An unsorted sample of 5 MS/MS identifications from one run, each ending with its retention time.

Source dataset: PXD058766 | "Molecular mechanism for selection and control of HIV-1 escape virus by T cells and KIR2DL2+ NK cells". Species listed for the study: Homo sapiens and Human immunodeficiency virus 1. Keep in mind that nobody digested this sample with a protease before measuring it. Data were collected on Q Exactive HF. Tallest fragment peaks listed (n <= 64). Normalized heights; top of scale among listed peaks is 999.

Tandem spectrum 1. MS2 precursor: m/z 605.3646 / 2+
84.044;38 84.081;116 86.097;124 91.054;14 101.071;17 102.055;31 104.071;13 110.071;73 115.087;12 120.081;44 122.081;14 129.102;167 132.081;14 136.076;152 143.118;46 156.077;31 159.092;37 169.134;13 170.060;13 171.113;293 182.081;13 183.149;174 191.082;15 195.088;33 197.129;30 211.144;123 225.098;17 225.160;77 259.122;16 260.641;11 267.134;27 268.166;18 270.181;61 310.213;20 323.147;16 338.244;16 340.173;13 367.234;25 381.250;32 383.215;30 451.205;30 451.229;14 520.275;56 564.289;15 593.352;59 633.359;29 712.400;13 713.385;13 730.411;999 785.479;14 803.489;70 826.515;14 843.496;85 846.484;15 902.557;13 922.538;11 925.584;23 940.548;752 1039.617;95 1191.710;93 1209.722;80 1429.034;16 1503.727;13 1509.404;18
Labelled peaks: y1 at 156.077, y3 at 383.215, y4 at 520.275, y5 at 633.359, y6 at 730.411, y7 at 843.496, y8 at 940.548, y9 at 1039.617, b2 at 171.113, b3 at 270.181, b4 at 367.234, y6-NH3 at 713.385, a2 at 143.118, prec at 1209.722, internal VP-CO at 169.134, internal PL-CO at 183.149, internal VP at 197.129, internal PL at 211.144, internal AVP at 268.166, internal VPL at 310.213, internal AVPL at 381.250, L/I immonium at 86.097, H immonium at 110.071
Putative peptide: VAVPLPLHRAH (secure, 99%)
Elution time: 46.5 minutes

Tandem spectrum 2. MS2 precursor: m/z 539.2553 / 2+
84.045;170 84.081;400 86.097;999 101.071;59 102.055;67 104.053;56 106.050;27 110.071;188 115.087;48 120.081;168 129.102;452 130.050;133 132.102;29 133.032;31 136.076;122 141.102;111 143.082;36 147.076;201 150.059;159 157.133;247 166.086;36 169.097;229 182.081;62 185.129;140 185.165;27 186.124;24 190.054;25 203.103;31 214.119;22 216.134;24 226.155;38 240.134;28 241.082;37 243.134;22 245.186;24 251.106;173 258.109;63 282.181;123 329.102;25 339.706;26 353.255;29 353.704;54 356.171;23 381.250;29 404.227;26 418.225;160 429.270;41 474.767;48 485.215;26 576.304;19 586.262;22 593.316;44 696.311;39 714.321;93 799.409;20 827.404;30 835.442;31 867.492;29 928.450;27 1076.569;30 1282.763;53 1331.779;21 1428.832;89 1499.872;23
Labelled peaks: y1 at 150.059, y2 at 251.106, b3 at 356.171, b4 at 485.215, b5 at 586.262, b6 at 714.321, b7 at 827.404, b8 at 928.450, b6-H2O at 696.311, a7 at 799.409, E-H2O immonium at 84.045, L/I immonium at 86.097, Q immonium at 101.071, E immonium at 102.055, M immonium at 104.053, H immonium at 110.071, F immonium at 120.081
Putative peptide: FAHETQITM (secure, 99%)
Elution time: 47.0 minutes

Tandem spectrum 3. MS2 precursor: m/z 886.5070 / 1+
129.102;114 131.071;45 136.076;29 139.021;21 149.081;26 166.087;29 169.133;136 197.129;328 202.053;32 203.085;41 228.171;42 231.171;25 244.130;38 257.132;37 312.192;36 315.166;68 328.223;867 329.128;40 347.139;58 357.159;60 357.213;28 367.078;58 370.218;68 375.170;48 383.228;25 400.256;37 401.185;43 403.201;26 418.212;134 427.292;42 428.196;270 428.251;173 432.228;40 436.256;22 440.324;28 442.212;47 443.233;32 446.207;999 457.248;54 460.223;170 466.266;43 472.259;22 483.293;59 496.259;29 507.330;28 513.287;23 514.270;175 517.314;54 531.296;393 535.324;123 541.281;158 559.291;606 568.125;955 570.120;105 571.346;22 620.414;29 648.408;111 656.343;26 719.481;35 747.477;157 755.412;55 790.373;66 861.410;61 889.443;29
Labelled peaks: y2 at 231.171, y3 at 328.223, y4 at 427.292, y6 at 571.346, b2 at 203.085, b4 at 403.201, b5 at 460.223, b6 at 559.291, b7 at 656.343, b8 at 755.412, b5-H2O at 442.212, b6-H2O at 541.281, a5 at 432.228, a6 at 531.296, internal SGV at 244.130, internal ISGV at 357.213
Putative peptide: MAISGVPVL (secure, 99%)
Elution time: 77.0 minutes

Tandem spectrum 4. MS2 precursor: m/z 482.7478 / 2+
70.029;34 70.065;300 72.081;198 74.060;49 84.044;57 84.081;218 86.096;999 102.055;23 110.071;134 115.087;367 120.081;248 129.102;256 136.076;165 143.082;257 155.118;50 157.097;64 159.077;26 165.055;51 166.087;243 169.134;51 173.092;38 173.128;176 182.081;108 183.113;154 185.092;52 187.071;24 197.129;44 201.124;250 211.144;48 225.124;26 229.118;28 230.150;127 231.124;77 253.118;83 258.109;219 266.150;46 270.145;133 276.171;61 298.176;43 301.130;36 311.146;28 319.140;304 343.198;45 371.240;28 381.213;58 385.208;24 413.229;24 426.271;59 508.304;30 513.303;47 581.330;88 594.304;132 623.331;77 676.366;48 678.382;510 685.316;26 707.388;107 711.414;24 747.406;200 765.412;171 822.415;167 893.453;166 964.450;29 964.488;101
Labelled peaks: y1 at 182.081, y2 at 319.140, y4 at 594.304, y5 at 707.388, y6 at 822.415, y7 at 893.453, b2 at 143.082, b3 at 258.109, y2-H2O at 301.130, b7-H2O at 765.412, a2 at 115.087, prec at 964.488, internal AD-CO at 159.077, internal AD at 187.071, internal DI-CO at 201.124, internal DI at 229.118, internal FK at 276.171, internal FKH at 413.229, K-NH3 immonium at 84.081, L/I immonium at 86.096, H immonium at 110.071, F immonium at 120.081, Y immonium at 136.076
Putative peptide: AADIFKHY (secure, 99%)
Elution time: 46.8 minutes

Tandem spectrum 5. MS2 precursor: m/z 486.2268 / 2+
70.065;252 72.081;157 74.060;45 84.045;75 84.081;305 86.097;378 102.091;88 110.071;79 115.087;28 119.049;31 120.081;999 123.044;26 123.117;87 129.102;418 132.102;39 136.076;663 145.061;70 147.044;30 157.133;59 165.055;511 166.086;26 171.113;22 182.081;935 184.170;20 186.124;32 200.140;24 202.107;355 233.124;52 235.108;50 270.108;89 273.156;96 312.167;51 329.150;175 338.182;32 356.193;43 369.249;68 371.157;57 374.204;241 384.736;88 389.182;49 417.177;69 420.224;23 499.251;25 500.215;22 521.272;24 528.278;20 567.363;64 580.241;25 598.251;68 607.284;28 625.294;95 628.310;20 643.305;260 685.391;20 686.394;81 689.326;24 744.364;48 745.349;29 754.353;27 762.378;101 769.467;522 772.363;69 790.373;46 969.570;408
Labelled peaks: y1 at 182.081, y2 at 329.150, y5 at 598.251, b2 at 145.061, b3 at 273.156, b4 at 374.204, b6 at 528.278, b7 at 643.305, b8 at 790.373, y5-H2O at 580.241, b4-H2O at 356.193, b7-H2O at 625.294, b8-H2O at 772.363, a8 at 762.378, internal GK at 186.124, internal PGD at 270.108, internal TPGD at 371.157, internal PGDF at 417.177, P immonium at 70.065, T immonium at 74.060, K-NH3 immonium at 84.081, F immonium at 120.081, Y immonium at 136.076
Putative peptide: SGKTPGDFY (secure, 99%)
Elution time: 43.4 minutes